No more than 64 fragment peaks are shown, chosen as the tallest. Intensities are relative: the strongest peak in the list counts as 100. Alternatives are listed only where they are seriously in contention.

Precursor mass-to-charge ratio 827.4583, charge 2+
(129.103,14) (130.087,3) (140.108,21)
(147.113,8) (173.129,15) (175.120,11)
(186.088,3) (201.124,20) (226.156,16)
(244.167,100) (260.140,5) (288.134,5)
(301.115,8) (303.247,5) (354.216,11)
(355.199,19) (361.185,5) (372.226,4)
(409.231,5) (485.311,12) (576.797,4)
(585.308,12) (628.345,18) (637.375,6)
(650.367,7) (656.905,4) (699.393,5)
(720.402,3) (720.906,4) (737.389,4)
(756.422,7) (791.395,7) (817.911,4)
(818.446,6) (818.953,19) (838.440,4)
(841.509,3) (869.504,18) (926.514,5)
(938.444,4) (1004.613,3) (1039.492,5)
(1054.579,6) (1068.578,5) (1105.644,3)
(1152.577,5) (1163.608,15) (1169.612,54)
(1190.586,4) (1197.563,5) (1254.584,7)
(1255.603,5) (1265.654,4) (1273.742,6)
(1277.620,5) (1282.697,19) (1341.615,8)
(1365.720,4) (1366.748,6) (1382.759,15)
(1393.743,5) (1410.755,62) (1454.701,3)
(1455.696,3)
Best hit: RPK[+56.0262]NFGIGQDIQPK - 0.90
Modifications: propionylation on K3
Chemical formula: C74H120N22O21
Calculated monoisotopic mass: 1652.8998 Da
Error: +1.3 ppm
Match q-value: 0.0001
Protein match: Large ribosomal subunit protein eL8 (RPL7A, P62424)
Precursor neutral mass: 1652.902 Da
Residues the ladder does not order: R1-F5, G8-Q9
Assigned peaks:
(129.103,14)(y1-H2O) (130.087,3)(y1-NH3) (140.108,21)(n/a)
(147.113,8)(y1) (173.129,15)(n/a) (175.120,11)(n/a)
(186.088,3)(int GQ) (201.124,20)(n/a) (226.156,16)(y2-H2O)
(244.167,100)(y2) (260.140,5)(n/a) (288.134,5)(n/a)
(301.115,8)(int GQD) (303.247,5)(n/a) (354.216,11)(y3-H2O)
(355.199,19)(y3-NH3) (361.185,5)(n/a) (372.226,4)(y3)
(409.231,5)(n/a) (485.311,12)(y4) (576.797,4)(b10-NH3²⁺)
(585.308,12)(b10²⁺) (628.345,18)(n/a) (637.375,6)(n/a)
(650.367,7)(n/a) (656.905,4)(n/a) (699.393,5)(b5)
(720.402,3)(n/a) (720.906,4)(n/a) (737.389,4)(n/a)
(756.422,7)(b6) (791.395,7)(n/a) (817.911,4)(n/a)
(818.446,6)(n/a) (818.953,19)(precursor-NH3²⁺) (838.440,4)(n/a)
(841.509,3)(a7) (869.504,18)(b7) (926.514,5)(n/a)
(938.444,4)(n/a) (1004.613,3)(n/a) (1039.492,5)(n/a)
(1054.579,6)(b9) (1068.578,5)(n/a) (1105.644,3)(n/a)
(1152.577,5)(b10-NH3) (1163.608,15)(n/a) (1169.612,54)(b10)
(1190.586,4)(n/a) (1197.563,5)(n/a) (1254.584,7)(n/a)
(1255.603,5)(n/a) (1265.654,4)(n/a) (1273.742,6)(n/a)
(1277.620,5)(n/a) (1282.697,19)(b11) (1341.615,8)(n/a)
(1365.720,4)(n/a) (1366.748,6)(n/a) (1382.759,15)(y12-H2O)
(1393.743,5)(n/a) (1410.755,62)(b12) (1454.701,3)(n/a)
(1455.696,3)(n/a)

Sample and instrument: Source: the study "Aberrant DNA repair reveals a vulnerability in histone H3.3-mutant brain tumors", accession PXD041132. Organism: Homo sapiens. Protease for the digest: trypsin. Fragmentation by HCD; spectra measured on Q Exactive HF.